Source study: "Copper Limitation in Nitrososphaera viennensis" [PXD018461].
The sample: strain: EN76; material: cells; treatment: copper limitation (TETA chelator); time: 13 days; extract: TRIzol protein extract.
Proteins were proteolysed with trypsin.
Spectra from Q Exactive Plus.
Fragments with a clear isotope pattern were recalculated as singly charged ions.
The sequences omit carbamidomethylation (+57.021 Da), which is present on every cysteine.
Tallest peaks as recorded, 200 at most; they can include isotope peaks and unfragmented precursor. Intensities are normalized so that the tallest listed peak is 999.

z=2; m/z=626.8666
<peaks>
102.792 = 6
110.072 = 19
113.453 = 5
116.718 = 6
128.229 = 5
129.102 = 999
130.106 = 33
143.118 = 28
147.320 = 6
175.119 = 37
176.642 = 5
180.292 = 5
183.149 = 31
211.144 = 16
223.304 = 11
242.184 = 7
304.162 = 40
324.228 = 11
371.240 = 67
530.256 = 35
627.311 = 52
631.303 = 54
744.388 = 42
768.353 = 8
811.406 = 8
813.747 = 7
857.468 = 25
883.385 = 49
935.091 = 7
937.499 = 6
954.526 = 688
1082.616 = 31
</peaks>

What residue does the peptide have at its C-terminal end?
R = arginine.

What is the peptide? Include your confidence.
GLKPLLTPEER, probability 99%

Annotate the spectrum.
| m/z | ion |
|---|---|
| 143.118 | a2+ |
| 175.119 | y1+ |
| 183.149 | PL-CO internal |
| 211.144 | PL internal |
| 242.184 | LK internal |
| 304.162 | y2+ |
| 324.228 | PLL internal |
| 530.256 | y4+ |
| 631.303 | y5+ |
| 744.388 | y6+ |
| 857.468 | y7+ |
| 937.499 | y8-NH3+ |
| 954.526 | y8+ |
| 1082.616 | y9+ |

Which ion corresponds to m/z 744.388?
m/z 744.388 is assigned as y6+, that is, the last 6 residues (LTPEER), charge 1+.